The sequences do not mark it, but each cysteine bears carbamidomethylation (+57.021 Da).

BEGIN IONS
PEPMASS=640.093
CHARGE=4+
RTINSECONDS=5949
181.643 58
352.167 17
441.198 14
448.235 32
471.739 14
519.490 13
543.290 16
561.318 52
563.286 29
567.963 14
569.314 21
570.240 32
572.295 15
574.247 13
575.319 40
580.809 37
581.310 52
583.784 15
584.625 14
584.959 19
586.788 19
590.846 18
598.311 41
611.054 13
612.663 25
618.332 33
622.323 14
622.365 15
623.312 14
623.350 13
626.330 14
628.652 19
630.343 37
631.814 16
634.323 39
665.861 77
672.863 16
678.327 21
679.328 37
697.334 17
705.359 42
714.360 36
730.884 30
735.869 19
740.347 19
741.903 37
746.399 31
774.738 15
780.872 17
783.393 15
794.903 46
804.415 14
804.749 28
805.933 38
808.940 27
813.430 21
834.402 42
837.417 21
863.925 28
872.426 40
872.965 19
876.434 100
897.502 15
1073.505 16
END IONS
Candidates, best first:
1. MNNALGLVETK(ac)GLVGAIEAADAMVK | 0.90
Calculated monoisotopic mass: 2556.3291 Da
Explained intensity: 22%
Bonds covered: 9 of 24
Neutral mass: 2556.343 Da
Identified fragments: 563.29 = y5+, 598.31 = b11-H2O++, 634.32 = y6+, 672.86 = y14++, 697.33 = b7-NH3+, 705.36 = y7+, 714.36 = b7+, 741.90 = b14++, 805.93 = b16++, 813.43 = b8+, 834.40 = y8+, 872.97 = y17++

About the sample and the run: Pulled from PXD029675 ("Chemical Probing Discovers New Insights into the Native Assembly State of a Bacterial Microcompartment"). Material from Salmonella enterica subsp. enterica serovar Typhimurium str. LT2 was analysed. Conditions of this sample: strain: LT2; treatment: DSSO cross-linker. The digest was prepared with trypsin. Acquisition details: instrument Orbitrap Fusion Lumos, fragmentation CID.